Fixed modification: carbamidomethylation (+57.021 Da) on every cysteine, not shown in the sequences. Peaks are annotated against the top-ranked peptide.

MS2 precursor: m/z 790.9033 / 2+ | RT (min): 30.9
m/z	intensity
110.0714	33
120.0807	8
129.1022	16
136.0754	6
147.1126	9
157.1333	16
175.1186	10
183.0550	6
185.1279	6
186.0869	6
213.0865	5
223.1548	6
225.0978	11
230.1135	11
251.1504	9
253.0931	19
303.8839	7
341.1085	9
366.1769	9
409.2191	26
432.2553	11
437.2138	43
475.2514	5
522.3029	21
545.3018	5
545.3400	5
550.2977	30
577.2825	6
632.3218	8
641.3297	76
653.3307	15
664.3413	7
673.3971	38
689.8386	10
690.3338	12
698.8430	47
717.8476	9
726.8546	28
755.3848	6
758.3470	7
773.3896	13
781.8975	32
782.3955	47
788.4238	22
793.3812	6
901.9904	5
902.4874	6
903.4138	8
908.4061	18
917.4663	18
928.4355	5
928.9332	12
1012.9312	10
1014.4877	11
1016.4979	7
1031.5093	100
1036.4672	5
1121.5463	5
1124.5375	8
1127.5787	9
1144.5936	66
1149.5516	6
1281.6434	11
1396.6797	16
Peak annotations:
147.11  y1+ +K
432.26  y3+ +RE
545.34  y4+ +L
673.40  y5+ +Q
788.42  y6+ +D
917.47  y7+ +E
1031.51  y8+ +N
1144.59  y9+ +L
1281.64  y10+ +H
641.33  y10++
1396.68  y11+ +D
698.84  y11++
755.38  y12++ +I
185.13  b2+ +AI
437.21  b4+ +DH
550.30  b5+ +L
664.34  b6+ +N
793.38  b7+ +E
908.41  b8+ +D
1036.47  b9+ +Q
1149.55  b10+ +L
653.33  b11++ +R
717.85  b12++ +E
129.10  y1-H2O+
1014.49  y8-NH3+
632.32  y10-H2O++
689.84  y11-H2O++
690.33  y11-NH3++
157.13  a2+
409.22  a4+
522.30  a5+
781.90  p-H2O++
782.40  p-NH3++
223.15  HL-CO internal
225.10  DH-CO internal
251.15  HL internal
253.09  DH internal
366.18  IDH internal
110.07  Imm-H
ID: AIDHLNEDQLREK (firm, 99%)
Elemental formula: C66H109N21O24
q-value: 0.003
Neutral mass: 1579.792 Da
Termini: one end was not made by the enzyme
Order not fixed by the main ion series: none

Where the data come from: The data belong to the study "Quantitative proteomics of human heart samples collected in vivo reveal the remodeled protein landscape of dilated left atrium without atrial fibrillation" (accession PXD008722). The specimen is from Homo sapiens. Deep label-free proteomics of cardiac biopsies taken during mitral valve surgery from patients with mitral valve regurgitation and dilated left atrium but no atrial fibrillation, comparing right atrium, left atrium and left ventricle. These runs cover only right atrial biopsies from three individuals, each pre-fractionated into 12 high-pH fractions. Experimental condition: material: right atrium biopsy; clinical group: mitral valve regurgitation; fraction: 8. Proteolytic enzyme: trypsin. Measured on Q Exactive (HCD).